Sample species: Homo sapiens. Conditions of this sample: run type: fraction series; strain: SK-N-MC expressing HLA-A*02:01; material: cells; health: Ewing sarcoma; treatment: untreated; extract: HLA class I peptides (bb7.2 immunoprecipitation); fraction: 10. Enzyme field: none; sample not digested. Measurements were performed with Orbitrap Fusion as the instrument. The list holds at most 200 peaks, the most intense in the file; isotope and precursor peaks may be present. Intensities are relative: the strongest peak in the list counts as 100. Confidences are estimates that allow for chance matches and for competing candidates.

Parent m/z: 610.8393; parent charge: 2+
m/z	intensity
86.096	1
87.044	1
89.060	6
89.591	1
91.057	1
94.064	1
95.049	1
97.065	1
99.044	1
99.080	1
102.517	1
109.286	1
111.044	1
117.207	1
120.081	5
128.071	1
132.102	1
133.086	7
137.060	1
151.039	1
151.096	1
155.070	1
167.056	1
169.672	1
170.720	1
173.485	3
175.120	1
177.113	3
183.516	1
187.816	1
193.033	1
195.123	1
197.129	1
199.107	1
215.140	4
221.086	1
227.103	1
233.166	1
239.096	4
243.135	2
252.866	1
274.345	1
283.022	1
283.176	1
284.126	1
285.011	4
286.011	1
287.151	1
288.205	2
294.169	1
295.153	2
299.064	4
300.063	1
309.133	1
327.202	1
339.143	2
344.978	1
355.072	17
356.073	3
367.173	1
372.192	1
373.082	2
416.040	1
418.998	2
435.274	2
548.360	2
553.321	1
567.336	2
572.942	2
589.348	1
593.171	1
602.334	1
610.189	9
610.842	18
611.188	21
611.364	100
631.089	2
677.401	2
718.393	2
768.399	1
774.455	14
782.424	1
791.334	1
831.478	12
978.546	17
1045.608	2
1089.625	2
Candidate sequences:
#1 ELFGPELFRL (very strong, 99%)
Modifications: none
Molecular formula: C59H89N13O15
Precursor error: +3.2 ppm
Backbone bonds with an ion: 8 of 9
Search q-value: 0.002
Protein match: Replication factor C subunit 4 (RFC4, P35249)
Taxon: Homo sapiens
Neutral mass: 1219.664 Da
Residues whose order the peaks leave open: E1-L2
Identified fragments: [(610.84, "prec++"), (978.55, "y8"), (774.46, "y6"), (831.48, "y7"), (120.08, "immonium F"), (215.14, "a2"), (548.36, "y4"), (243.14, "b2"), (435.27, "y3"), (677.40, "y5"), (288.21, "y2"), (86.10, "immonium L/I"), (768.40, "b7-H2O"), (372.19, "b3-H2O"), (227.10, "internal PE"), (284.13, "internal GPE"), (199.11, "internal PE-CO"), (132.10, "y1")]